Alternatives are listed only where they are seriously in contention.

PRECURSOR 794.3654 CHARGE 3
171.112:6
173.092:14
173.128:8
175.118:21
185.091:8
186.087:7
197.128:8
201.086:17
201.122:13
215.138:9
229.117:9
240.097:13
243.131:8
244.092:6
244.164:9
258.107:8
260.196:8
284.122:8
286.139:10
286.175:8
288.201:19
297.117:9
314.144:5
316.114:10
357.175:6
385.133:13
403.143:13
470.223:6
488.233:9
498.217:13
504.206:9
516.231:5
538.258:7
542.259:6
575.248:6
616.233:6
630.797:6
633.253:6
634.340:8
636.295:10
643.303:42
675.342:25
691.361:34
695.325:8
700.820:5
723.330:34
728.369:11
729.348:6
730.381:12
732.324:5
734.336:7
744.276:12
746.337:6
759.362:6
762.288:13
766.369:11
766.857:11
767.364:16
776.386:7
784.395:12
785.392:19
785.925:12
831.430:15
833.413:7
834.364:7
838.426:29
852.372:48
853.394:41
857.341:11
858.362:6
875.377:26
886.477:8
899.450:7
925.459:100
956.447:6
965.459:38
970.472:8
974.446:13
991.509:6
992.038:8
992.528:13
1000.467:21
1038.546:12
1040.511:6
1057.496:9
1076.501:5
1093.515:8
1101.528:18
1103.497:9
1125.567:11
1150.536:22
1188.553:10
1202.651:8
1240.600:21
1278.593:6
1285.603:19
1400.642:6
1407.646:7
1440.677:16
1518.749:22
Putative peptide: ELEM[Oxidation]DQIVEQGQLESSC[Carbamidomethyl]EIK (confidence 99%)
Mods: oxidation on M4 and carbamidomethylation on C17
Molecular formula: C97H161N25O40S2
Monoisotopic mass: 2380.0774 Da
Intensity explained: 23%
Bond coverage: 12 of 19
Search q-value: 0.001
Residues whose order the peaks leave open: E1-L2, E3-Q6, S16-E18, I19-K20
Fragment annotation: a_2 215.138, b_2 243.131, y_2 260.196, internal QGQ 314.144, internal DQI 357.175, y_9-H2O++ 538.258, y_11-H2O++ 630.797, y_5 636.295, y_6 723.330, b_6-H2O 744.276, b_6 762.288, y_7-H2O 834.364, y_7 852.372, b_7 875.377, y_8 965.459, b_8 974.446, y_9 1093.515, b_9 1103.497, y_10 1150.536, y_11 1278.593, y_12 1407.646

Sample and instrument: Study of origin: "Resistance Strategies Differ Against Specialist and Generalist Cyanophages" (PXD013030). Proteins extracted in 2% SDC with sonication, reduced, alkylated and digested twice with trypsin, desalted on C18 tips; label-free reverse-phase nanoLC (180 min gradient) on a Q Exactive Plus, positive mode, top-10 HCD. Experimental condition: organism: Synechococcus; treatment: cyanophage infection. Digestion protease: trypsin. The experiment used HCD for fragmentation.